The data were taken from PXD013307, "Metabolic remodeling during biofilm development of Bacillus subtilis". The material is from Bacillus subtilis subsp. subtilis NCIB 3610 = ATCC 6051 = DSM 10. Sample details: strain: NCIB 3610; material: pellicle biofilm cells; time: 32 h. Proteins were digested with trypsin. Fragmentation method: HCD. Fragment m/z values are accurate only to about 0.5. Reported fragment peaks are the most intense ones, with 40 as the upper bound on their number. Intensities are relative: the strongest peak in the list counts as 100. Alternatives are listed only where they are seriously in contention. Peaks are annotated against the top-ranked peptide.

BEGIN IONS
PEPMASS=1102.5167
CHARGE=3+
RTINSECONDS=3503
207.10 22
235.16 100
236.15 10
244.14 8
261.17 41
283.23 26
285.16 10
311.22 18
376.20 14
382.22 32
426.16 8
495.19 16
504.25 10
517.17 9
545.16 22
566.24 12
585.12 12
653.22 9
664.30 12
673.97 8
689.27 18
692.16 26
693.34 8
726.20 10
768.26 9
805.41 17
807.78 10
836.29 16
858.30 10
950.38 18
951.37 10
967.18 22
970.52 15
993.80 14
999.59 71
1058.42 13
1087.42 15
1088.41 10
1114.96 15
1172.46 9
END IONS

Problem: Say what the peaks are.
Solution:
m/z 261.17: y2
m/z 376.20: y3
m/z 504.25: y4
m/z 689.27: y6
m/z 836.29: y7
m/z 950.38: y8
m/z 1087.42: y9
m/z 653.22: y16(3+)
m/z 1058.42: y18(2+)
m/z 1114.96: y19(2+)
m/z 1172.46: y20(2+)
m/z 999.59: y26(3+)
m/z 311.22: b2
m/z 545.16: b4
m/z 692.16: b5
m/z 805.41: b6
m/z 244.14: y2-NH3
m/z 673.97: b5-H2O
m/z 283.23: a2
m/z 517.17: a4
m/z 664.30: a5
m/z 858.30: b7-H2O or y14(2+)
m/z 693.34: b5+i
m/z 951.37: y8+i
m/z 1088.41: y9+i

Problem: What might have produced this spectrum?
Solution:
  YFPHFIASDLGTEITYFSEHNFGQQDNK	confident, 99%